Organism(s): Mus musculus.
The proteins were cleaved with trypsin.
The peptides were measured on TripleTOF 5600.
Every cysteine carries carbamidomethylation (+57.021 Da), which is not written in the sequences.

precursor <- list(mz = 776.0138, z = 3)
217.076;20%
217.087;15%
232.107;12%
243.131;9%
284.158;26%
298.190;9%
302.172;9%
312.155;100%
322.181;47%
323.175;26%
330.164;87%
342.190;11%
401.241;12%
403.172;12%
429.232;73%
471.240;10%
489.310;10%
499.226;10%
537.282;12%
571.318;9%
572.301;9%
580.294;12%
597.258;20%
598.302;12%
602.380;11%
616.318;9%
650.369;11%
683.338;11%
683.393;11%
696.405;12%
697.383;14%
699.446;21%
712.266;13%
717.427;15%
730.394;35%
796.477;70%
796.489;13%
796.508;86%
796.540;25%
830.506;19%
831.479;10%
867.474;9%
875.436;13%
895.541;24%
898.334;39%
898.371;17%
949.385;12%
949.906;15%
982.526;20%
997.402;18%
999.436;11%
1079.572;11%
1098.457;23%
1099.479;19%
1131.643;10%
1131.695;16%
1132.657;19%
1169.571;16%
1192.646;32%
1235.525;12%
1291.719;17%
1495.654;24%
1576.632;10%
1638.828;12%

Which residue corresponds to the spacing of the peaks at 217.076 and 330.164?
The gap amounts to 113.088; the matching residue is leucine or isoleucine (L/I) at residue mass 113.084.

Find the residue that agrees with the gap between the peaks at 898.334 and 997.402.
With a residue mass of 99.068, valine (V) matches the gap of 99.068.

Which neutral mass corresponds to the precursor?
In daltons, 2325.020, from (m/z − 1.00728) × 3.

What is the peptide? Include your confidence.
* DTLVWDTPYHTVWDCDFR - near certain, 99%

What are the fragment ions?
* 217.08 = b2
* 302.17 = a3
* 312.16 = b3-H2O
* 322.18 = y2
* 330.16 = b3
* 429.23 = b4
* 499.23 = internal TPYH
* 712.27 = y5
* 898.33 = y6
* 949.39 = y14++
* 997.40 = y7
* 1098.46 = y8
* 1235.53 = y9
* 1495.65 = y11

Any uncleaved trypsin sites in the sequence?
None present.

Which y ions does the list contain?
y2, y5, y6, y7, y8, y9, y11 and y14.

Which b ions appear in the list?
b2, b3 and b4.